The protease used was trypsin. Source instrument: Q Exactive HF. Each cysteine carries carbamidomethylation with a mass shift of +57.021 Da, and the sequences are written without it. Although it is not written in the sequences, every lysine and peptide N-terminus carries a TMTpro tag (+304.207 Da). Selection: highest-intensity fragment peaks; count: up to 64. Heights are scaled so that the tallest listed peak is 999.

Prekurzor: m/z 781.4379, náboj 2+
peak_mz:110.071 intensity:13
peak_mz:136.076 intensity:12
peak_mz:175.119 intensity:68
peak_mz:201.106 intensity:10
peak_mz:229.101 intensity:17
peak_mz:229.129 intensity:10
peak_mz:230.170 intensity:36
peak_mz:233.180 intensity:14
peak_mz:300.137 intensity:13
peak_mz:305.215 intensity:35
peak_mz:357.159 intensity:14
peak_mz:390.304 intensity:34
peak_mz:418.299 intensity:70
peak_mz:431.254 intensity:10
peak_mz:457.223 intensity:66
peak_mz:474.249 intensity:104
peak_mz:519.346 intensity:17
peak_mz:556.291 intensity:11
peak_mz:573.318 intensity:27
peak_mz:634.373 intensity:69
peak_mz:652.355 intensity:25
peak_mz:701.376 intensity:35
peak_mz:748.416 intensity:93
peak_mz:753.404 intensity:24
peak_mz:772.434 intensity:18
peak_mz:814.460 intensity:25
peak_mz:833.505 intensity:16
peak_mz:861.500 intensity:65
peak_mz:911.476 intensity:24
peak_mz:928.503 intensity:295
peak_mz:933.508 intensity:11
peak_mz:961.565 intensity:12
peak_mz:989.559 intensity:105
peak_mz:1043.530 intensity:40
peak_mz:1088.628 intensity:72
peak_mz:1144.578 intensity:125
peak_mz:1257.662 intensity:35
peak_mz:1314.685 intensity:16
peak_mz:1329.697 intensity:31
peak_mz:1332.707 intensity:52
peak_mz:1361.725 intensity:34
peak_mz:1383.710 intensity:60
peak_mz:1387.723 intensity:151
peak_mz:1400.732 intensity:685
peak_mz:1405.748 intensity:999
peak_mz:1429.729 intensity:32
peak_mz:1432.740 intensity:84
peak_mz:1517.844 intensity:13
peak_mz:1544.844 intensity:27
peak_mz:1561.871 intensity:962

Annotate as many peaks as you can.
{"y1 +R": 175.119, "y4 +PMA": 474.249, "y5 +V": 573.318, "y6 +Q": 701.376, "y7 +I": 814.460, "y8 +N": 928.503, "y9 +D": 1043.530, "y10 +T": 1144.578, "b1 +L": 418.299, "b2 +T": 519.346, "b3 +D": 634.373, "b4 +N": 748.416, "b5 +I": 861.500, "b6 +Q": 989.559, "b7 +V": 1088.628, "y2-NH3": 229.129, "y4-NH3": 457.223, "y5-NH3": 556.291, "y8-NH3": 911.476, "a1": 390.304, "a5": 833.505, "a6": 961.565, "p-H2O++": 772.434, "p": 1561.871, "PMA internal": 300.137, "whole tag": 305.215}

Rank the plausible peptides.
LTDNIQVPMAR (firm)

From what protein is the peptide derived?
AP-3 complex subunit beta (Ap3b2, A0ABK0LE23), residues 534 to 544.

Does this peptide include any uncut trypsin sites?
Count: 0.